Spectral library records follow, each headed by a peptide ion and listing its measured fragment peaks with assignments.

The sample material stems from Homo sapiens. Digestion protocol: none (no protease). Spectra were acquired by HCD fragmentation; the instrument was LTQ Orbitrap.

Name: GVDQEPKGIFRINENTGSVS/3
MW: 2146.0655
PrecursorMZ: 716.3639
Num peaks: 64
110.07 14
120.08 25 imm. F
129.10 68 a2
136.08 34
141.10 8
157.10 14 b2
159.09 7
159.11 8
173.09 7
178.23 9
187.11 11 y2-H2O
200.14 6
205.12 19 y2
217.08 7
217.12 6
226.12 9
226.15 11 PK internal
244.09 18 DQ internal
244.16 6
272.12 9 b3
288.12 8
400.18 7 b4
499.30 8
512.20 6 b5-NH3
520.31 6
529.22 16 b5
594.30 7
636.65 8
670.33 19
688.65 7
688.99 22
689.32 53
695.59 6
698.27 7
698.86 6
727.89 6 b13^2
754.89 6
771.39 6
773.38 6
774.50 8
778.41 6
784.39 7
792.41 16 b14^2
813.41 10
827.92 6
840.41 7
849.43 32 b15^2
873.43 11
884.93 11
891.45 6
899.95 13 b16^2
919.95 6 b17-NH3^2
928.46 33 b17^2
940.46 6
945.46 6
948.98 7
949.47 16
953.97 7
954.47 14
957.99 10
962.97 100 b18-H2O^2
971.98 50 b18^2
1396.72 16
1414.74 16
Estimated confidence: 99%

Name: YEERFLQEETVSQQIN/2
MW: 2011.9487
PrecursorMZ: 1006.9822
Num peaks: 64
126.05 14
129.10 8
133.06 31 y1
136.08 17 imm. Y
138.05 28
144.06 7
168.06 8
186.08 14
201.12 10 TV internal
204.09 12
214.15 12 LQ-CO internal
216.10 55 SQ internal
240.10 14
242.15 15 LQ internal
246.14 23 y2
257.12 15 QQ internal
274.09 11
293.11 7 b2
326.14 7 SQQ-H2O internal
327.13 21
342.13 10
344.15 54 SQQ internal
356.19 14 y3-H2O
357.18 10 y3-NH3
374.20 11 y3
457.24 18 SQQI internal
484.24 8
548.26 12 b8^2
578.25 14 b4
612.78 11 b9^2
654.30 28 b10-H2O^2
663.30 19 b10^2
703.83 13 b11-H2O^2
756.35 8 b12^2
810.41 12 a6
838.40 28 b6
875.40 9 b14-H2O^2
884.41 19 b14^2
932.44 8 b15-NH3^2
938.47 9 a7
940.95 7 b15^2
949.44 7 b7-NH3
966.46 44 b7
1067.51 9 a8
1095.50 44 b8
1180.61 14
1196.55 13 a9
1224.55 64 b9
1281.57 15
1297.60 16 a10
1307.58 32 b10-H2O
1325.60 51 b10
1352.64 9
1380.65 20
1396.67 98 a11
1406.66 9 b11-H2O
1424.66 100 b11
1483.70 11 a12
1493.68 24 b12-H2O
1511.69 37 b12
1611.75 28 a13
1639.75 44 b13
1739.82 11 a14
1767.81 20 b14
Estimated confidence: 99%